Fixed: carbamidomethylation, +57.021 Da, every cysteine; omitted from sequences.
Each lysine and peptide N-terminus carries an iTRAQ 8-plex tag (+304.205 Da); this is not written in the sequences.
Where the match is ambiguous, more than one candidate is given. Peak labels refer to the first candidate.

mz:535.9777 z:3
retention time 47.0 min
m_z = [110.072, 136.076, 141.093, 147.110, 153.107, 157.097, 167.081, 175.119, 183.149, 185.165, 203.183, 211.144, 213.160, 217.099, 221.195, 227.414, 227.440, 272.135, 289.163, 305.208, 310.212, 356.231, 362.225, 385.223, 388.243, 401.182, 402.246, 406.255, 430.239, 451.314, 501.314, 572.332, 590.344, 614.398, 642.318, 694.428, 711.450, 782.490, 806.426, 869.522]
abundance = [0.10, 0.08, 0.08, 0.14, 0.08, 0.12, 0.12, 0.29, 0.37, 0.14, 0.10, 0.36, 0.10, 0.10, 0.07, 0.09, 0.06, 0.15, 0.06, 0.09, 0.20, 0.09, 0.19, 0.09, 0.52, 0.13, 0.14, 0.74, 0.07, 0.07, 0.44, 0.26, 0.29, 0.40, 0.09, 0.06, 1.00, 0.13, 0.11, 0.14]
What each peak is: {"175.119": "y1", "183.149": "int. PL-CO", "185.165": "int. LV-CO", "211.144": "int. PL", "213.160": "int. LV", "272.135": "y2-NH3", "289.163": "y2", "310.212": "int. PLV", "356.231": "y6(2+)", "385.223": "y3-NH3", "402.246": "y3", "501.314": "y4", "572.332": "b3-H2O", "590.344": "b3", "614.398": "y5", "694.428": "y6-NH3", "711.450": "y6", "782.490": "y7", "869.522": "y8"}
Ranking: {"TPSFSAPLVLNR": "confident"}
PTMs: only the fixed ones
Matched intensity: 60%
Bond coverage: 9 of 11
Neutral mass: 1604.911 Da
Residues the ladder does not order: T1-S3

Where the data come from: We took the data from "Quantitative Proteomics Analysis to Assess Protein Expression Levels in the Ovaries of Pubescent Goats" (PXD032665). Species: Capra hircus. The sample: strain: Anhui white goat; material: ovary; itraq mix: prepubertal and pubertal ovaries. Protein cleavage by trypsin. Source instrument: Q Exactive HF.